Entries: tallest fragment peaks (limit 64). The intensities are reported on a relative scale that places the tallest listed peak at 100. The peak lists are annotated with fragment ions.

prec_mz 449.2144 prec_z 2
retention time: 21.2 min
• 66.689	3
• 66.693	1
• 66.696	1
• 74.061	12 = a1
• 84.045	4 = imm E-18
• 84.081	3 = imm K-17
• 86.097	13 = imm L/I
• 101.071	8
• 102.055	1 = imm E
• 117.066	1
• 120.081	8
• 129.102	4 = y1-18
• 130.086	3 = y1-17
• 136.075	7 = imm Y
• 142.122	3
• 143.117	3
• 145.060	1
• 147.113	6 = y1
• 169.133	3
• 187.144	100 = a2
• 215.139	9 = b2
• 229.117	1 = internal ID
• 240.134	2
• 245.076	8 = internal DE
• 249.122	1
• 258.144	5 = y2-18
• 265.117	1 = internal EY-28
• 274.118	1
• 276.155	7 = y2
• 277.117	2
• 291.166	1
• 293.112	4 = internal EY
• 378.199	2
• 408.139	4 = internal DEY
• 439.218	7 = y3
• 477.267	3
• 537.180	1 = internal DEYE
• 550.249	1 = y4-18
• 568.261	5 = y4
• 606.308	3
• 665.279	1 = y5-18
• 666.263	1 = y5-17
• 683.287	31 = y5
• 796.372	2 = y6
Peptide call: TIDEYEK - 0.99
PTMs: none; Formula: C39H60N8O16; Monoisotopic mass: 896.4127 Da; Precursor mass error: +1.7 ppm; Matched intensity: 84%; Order taken from the database: none

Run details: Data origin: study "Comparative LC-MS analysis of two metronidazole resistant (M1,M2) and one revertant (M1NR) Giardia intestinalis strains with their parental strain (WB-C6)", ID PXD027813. The sample was obtained from Giardia lamblia ATCC 50803. Recorded for this sample: material: trophozoite cells; medium: TYI-S-33; strain: WB-C6; genotype: parental, metronidazole sensitive. Proteins were digested with trypsin. These are HCD spectra acquired on Q Exactive Plus.